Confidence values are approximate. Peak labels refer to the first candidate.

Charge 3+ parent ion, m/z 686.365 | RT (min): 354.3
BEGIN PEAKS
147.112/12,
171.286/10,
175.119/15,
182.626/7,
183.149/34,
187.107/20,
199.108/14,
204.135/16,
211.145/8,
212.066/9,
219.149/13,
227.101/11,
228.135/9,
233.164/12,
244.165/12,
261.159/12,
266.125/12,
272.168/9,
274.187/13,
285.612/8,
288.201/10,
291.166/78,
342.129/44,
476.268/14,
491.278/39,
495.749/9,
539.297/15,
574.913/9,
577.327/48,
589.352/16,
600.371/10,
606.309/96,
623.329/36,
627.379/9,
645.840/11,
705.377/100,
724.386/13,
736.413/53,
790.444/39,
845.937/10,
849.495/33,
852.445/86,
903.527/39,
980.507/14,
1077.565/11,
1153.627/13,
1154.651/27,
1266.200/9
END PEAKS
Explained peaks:
147.112 → y1 +K
204.135 → y2 +G
291.166 → y3 +S
491.278 → y5 +SI
606.309 → y6 +D
705.377 → y7 +V
852.445 → y8 +F
980.507 → y9 +Q
211.145 → b2 +IP
476.268 → b4 +HQ
589.352 → b5 +L
736.413 → b6 +F
849.495 → b7 +I
1077.565 → b9 +NN
539.297 → b9^2
187.107 → y2-17
183.149 → a2
228.135 → IN internal
233.164 → LF-28 internal
261.159 → LF internal
266.125 → HQ internal
623.329 → PHQLF internal
Interpretation: IPHQLFINNQFVDSISGK
P(correct): 0.99
Backbone bonds with an ion: 13 of 17 | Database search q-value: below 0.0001 | Observed mass: 2056.073 Da

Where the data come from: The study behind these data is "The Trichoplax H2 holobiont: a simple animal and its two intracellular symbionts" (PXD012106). Organism of origin: Trichoplax sp. H2. The peptides result from digestion with trypsin. Instrument = Q Exactive; fragmentation = HCD.